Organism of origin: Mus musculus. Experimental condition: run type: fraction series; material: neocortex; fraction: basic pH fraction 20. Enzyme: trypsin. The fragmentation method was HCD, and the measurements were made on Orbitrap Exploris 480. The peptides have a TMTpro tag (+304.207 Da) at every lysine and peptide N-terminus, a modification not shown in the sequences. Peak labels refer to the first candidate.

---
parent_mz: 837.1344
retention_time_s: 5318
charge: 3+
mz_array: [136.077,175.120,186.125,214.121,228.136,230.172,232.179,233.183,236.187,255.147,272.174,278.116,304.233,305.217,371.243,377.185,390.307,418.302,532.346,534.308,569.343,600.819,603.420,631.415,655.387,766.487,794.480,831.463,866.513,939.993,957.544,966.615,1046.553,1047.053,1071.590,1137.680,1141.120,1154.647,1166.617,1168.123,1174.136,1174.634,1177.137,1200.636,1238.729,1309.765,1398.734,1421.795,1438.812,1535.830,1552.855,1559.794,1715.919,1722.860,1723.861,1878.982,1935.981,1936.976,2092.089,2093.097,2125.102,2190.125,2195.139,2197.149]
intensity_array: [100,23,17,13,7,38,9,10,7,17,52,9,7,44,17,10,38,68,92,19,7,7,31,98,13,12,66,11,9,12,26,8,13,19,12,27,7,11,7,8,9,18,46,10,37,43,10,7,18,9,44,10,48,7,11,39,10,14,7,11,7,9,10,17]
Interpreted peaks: y1 +R (175.120), y2 +P (272.174), y3 +V (371.243), y3^2+ (186.125), y4 +Y (534.308), y5 +K (966.615), y7 +GN (1137.680), y7^2+ (569.343), y8 +T (1238.729), y9 +A (1309.765), y9^2+ (655.387), y10 +E (1438.812), y11 +N (1552.855), y12 +Y (1715.919), y13 +Y (1878.982), y13^2+ (939.993), y15 +NV (2092.089), y15^2+ (1046.553), b1 +I (418.302), b2 +N (532.346), b3 +V (631.415), b4 +Y (794.480), b5 +Y (957.544), b6 +N (1071.590), b7 +E (1200.636), y2-17 (255.147), y10-17 (1421.795), y11-17 (1535.830), a1 (390.307), a3 (603.420), a4 (766.487), p-17^3+ (831.463), internal-NV (214.121), internal-YN (278.116), internal-NVY (377.185), Y immonium (136.077), tag ion (305.217), y15^2+ isotope (1047.053), y15 isotope (2093.097)
Best candidate: INVYYNEATGNKYVPR
ID confidence: 99%
Other contenders: none in contention
Mass error: +7.6 ppm
Bond coverage: 14 of 15
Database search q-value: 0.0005
Protein: Tubulin beta-2B chain (Tubb2b, Q9CWF2)
Location: 47-62
Observed mass: 2508.381 Da
Residues whose order the peaks leave open: G10-N11